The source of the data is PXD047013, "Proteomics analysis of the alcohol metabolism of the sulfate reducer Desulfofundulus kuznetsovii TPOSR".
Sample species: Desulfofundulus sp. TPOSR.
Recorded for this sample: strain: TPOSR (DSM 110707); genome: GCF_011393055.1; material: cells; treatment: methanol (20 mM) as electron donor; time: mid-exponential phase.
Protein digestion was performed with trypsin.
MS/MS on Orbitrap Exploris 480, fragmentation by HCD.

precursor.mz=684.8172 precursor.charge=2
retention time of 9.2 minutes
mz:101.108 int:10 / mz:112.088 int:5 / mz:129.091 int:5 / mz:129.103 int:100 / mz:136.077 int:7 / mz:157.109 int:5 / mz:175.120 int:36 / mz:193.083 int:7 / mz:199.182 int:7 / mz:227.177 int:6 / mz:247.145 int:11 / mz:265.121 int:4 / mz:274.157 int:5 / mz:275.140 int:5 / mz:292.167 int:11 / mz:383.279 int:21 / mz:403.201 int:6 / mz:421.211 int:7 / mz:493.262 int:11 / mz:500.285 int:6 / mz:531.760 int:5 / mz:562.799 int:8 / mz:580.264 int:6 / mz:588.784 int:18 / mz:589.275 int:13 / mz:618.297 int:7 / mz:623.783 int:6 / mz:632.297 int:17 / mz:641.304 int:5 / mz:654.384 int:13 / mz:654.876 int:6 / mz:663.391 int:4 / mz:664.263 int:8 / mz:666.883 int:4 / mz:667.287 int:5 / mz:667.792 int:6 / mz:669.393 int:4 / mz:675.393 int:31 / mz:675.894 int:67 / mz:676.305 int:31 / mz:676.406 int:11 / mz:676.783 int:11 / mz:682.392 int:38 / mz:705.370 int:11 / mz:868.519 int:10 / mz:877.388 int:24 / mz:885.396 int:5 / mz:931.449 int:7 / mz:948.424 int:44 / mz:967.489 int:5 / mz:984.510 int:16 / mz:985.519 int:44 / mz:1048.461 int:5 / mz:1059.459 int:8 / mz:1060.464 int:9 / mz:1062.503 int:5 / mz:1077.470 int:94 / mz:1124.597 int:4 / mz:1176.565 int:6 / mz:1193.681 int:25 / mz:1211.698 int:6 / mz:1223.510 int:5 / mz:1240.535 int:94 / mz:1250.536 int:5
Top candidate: KYEAQRPEM[+15.9949]NS
Est. probability: 0.99
Molecular formula: C56H89N17O21S
Theoretical neutral mass: 1367.6140 Da
Mass error: +4.3 ppm
Intensity explained: 38%
Precursor neutral mass: 1367.620 Da
Residues whose order the peaks leave open: Q5-N10
Fragment annotation: 101.108: a(1) | 112.088: immonium R-NH3 | 136.077: immonium Y | 274.157: b(2)-H2O | 275.140: b(2)-NH3 | 292.167: b(2) | 403.201: b(3)-H2O | 421.211: b(3) | 623.783: b(10)-NH3++ | 632.297: b(10)++ | 676.305: p-NH3++ | 877.388: y(7) | 948.424: y(8) | 1059.459: y(9)-H2O | 1060.464: y(9)-H2O M+1 | 1077.470: y(9) | 1223.510: y(10)-NH3 | 1240.535: y(10)